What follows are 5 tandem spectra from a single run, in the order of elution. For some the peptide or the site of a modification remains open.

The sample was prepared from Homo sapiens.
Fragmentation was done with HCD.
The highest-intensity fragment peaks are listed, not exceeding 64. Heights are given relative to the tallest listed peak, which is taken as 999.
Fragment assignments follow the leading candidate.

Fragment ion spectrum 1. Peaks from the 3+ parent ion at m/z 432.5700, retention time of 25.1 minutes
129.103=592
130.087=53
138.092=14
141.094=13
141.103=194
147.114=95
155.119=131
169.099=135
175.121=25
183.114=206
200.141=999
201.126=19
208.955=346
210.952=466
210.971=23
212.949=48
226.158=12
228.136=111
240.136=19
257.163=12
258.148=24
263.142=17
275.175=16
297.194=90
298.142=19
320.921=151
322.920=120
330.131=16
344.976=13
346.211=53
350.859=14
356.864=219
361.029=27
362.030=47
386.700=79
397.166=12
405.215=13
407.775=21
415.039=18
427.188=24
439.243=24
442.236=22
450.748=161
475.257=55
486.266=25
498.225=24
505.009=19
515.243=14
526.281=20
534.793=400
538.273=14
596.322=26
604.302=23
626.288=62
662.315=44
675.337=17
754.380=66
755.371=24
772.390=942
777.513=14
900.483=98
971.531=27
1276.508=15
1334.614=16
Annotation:
- 129.103: y1-H2O
- 130.087: y1-NH3
- 138.092: y2^2
- 141.103: internal PA-CO
- 147.114: y1
- 169.099: internal PA
- 200.141: a2
- 226.158: internal KP
- 228.136: b2
- 257.163: y2-H2O
- 258.148: y2-NH3
- 275.175: y2
- 297.194: a3
- 298.142: internal PAE
- 330.131: internal AEE
- 346.211: y3
- 356.864: y10^3
- 386.700: y7^2
- 427.188: internal PAEE
- 442.236: y8-NH3^2
- 450.748: y8^2
- 475.257: y4
- 486.266: y9^2
- 498.225: internal PAEEA
- 526.281: y10-NH3^2
- 534.793: y10^2
- 604.302: y5
- 626.288: internal PAEEAQ
- 675.337: y6
- 754.380: y7-H2O
- 755.371: y7-NH3
- 772.390: y7
- 900.483: y8
- 971.531: y9
Top candidate: NLPAKPAEEAQK (90%)
Protein's organism: Homo sapiens
Precursor neutral mass: 1294.688 Da

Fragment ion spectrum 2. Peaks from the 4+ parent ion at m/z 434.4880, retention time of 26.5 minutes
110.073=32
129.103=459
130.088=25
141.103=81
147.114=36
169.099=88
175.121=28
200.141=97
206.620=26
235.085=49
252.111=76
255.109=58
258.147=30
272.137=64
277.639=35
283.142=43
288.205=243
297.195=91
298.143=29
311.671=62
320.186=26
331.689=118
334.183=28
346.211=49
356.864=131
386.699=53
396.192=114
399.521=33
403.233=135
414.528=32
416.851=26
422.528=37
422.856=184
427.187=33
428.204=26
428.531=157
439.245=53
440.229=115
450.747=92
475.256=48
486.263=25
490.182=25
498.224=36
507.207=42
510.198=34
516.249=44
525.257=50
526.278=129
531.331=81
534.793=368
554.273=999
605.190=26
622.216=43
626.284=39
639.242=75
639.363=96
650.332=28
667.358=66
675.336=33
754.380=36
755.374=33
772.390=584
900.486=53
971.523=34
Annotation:
- 129.103: y1-H2O
- 130.088: y1-NH3
- 141.103: internal PA-CO
- 147.114: y1
- 169.099: internal PA
- 200.141: internal AK
- 255.109: b2-NH3
- 258.147: y2-NH3
- 272.137: b2
- 277.639: b5^2
- 283.142: internal PAN
- 297.195: internal PAK
- 298.143: internal PAE
- 334.183: b6^2
- 346.211: y3
- 356.864: y10^3
- 386.699: y7^2
- 427.187: internal PAEE
- 439.245: internal RPAN
- 440.229: b4
- 450.747: y8^2
- 475.256: y4
- 486.263: y9^2
- 498.224: internal PAEEA
- 526.278: y10-NH3^2
- 534.793: y10^2
- 554.273: b5
- 626.284: internal PAEEAQ
- 639.363: a6
- 650.332: b6-NH3
- 667.358: b6
- 675.336: y6
- 754.380: y7-H2O
- 772.390: y7
- 900.486: y8
- 971.523: y9
Top candidate: DRPANLPAKPAEEAQK (99%)
Protein's organism: Homo sapiens
Precursor neutral mass: 1733.923 Da

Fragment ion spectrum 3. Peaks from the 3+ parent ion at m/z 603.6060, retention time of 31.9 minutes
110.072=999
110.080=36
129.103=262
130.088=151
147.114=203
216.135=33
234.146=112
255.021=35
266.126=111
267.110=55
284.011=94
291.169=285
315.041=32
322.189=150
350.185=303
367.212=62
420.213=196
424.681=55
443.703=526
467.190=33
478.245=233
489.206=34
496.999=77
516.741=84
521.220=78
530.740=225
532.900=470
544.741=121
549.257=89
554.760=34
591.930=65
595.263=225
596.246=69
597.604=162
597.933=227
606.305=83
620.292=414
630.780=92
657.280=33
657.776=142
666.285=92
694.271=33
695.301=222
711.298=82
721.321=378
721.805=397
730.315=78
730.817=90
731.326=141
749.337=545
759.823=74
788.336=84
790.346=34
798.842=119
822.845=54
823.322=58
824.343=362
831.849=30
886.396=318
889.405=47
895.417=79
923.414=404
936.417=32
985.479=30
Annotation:
- 110.072: imm(H)
- 129.103: y1-H2O
- 130.088: y1-NH3
- 147.114: y1
- 216.135: y2-H2O
- 234.146: y2
- 266.126: y5-H2O^2
- 267.110: internal HE
- 291.169: y3
- 420.213: y4
- 443.703: y8^2
- 467.190: internal HEAE
- 530.740: b8^2
- 549.257: y5
- 595.263: b9^2
- 597.604: parent-H2O^3
- 597.933: parent-NH3^3
- 620.292: y6
- 630.780: b10^2
- 695.301: b11^2
- 731.326: y7-H2O
- 749.337: y7
- 759.823: b12^2
- 788.336: b13^2
- 822.845: b14-H2O^2
- 824.343: b6
- 831.849: b14^2
- 886.396: y8
- 895.417: a7
- 923.414: b7
Top candidate: (ac)-LHQQDC(cam)VHEAEEGSK (99%)
Protein's organism: Homo sapiens
Precursor neutral mass: 1807.796 Da

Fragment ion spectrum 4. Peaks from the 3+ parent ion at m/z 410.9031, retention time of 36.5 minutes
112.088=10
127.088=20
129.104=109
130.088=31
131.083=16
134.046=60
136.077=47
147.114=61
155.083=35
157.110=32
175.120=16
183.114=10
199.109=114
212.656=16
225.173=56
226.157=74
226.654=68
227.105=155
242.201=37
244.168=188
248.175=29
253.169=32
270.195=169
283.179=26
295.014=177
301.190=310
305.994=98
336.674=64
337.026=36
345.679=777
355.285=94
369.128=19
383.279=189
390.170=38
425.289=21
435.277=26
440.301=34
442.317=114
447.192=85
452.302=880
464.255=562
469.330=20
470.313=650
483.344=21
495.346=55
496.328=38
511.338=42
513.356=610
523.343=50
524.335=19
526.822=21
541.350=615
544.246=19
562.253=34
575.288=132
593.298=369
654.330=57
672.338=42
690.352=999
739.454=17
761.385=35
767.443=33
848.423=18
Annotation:
- 112.088: imm(R-NH3)
- 127.088: b2-NH3^2
- 129.104: y1-H2O
- 130.088: y1-NH3
- 136.077: imm(Y)
- 147.114: y1
- 155.083: internal GP
- 199.109: internal PE-CO
- 226.157: y2-H2O
- 226.654: b4-H2O^2
- 227.105: internal PE
- 242.201: a2
- 244.168: y2
- 253.169: b2-NH3
- 270.195: b2
- 283.179: y3-H2O
- 301.190: y3
- 336.674: y6-H2O^2
- 345.679: y6^2
- 355.285: a3
- 383.279: b3
- 390.170: internal PEY
- 442.317: a4
- 447.192: internal PEYG
- 452.302: b4-H2O
- 464.255: y4
- 470.313: b4
- 513.356: a5
- 523.343: b5-H2O
- 541.350: b5
- 544.246: internal PEYGP
- 575.288: y5-H2O
- 593.298: y5
- 672.338: y6-H2O
- 690.352: y6
- 739.454: a7
- 761.385: y7
- 767.443: b7
- 848.423: y8
Top candidate: RLLSAPEYGPK (99%)
Protein's organism: Homo sapiens
Precursor neutral mass: 1229.687 Da

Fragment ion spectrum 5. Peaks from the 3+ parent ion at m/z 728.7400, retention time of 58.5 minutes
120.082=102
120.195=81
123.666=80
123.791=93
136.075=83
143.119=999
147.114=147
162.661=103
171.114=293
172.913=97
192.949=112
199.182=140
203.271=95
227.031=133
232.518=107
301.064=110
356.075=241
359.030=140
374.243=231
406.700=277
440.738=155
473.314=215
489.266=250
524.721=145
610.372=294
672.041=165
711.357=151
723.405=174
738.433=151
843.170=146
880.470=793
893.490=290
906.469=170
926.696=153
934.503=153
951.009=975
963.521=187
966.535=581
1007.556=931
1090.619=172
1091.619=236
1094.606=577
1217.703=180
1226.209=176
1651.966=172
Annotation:
- 143.119: a2
- 147.114: y1
- 171.114: b2
- 374.243: y3
- 440.738: b9^2
- 473.314: y4
- 489.266: b10^2
- 610.372: y5
- 672.041: y18^3
- 738.433: y6
- 880.470: b9
- 893.490: y16^2
- 951.009: y17^2
- 966.535: y8
- 1007.556: y18^2
- 1090.619: b11
- 1094.606: y9
Top candidate: GILDGRPGNPLQN(deam)LQHVNLK (70%); or GILDGRPGNPLQ(deam)NLQHVNLK (15%); or GILDGRPGNPLQNLQ(deam)HVNLK (15%)
Protein's organism: Homo sapiens
Precursor neutral mass: 2183.198 Da